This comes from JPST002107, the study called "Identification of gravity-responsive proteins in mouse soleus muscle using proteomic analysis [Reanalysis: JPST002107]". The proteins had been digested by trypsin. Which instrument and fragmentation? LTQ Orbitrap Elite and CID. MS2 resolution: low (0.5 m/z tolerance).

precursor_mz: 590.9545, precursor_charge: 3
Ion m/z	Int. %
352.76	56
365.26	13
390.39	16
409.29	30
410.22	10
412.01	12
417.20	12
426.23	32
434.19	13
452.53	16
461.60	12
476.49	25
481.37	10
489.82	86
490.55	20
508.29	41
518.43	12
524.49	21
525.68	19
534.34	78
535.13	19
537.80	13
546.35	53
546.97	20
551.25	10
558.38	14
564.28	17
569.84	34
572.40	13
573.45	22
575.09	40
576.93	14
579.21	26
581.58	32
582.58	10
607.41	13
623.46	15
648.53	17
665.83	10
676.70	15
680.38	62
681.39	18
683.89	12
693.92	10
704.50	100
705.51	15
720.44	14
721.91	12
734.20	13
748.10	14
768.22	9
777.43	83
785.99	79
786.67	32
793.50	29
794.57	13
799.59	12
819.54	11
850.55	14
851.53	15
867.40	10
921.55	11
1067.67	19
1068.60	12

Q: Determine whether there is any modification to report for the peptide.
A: Yes, it has oxidation on M11.

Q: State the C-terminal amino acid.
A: Arginine, written R.

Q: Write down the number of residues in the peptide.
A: Length: 15 residues.

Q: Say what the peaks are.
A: 390.39 is b(6)++, 461.60 is y(8)++, 476.49 is y(4), 489.82 is b(8)++, 546.35 is b(9)++, 551.25 is b(4), 575.09 is b(10)++, 623.46 is y(5), 648.53 is b(11)++, 680.38 is y(6), 681.39 is y(6) isotope, 683.89 is b(12)++, 748.10 is y(13)++, 793.50 is y(7), 794.57 is y(7) isotope, 850.55 is b(7), 921.55 is y(8)

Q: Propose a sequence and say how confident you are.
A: LYHHNNAQLGM[Oxidation]AVMR
Probability correct: 90%

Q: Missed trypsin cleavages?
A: No missed cleavages.

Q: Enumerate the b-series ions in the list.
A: b4, b6, b7, b8, b9, b10, b11 and b12.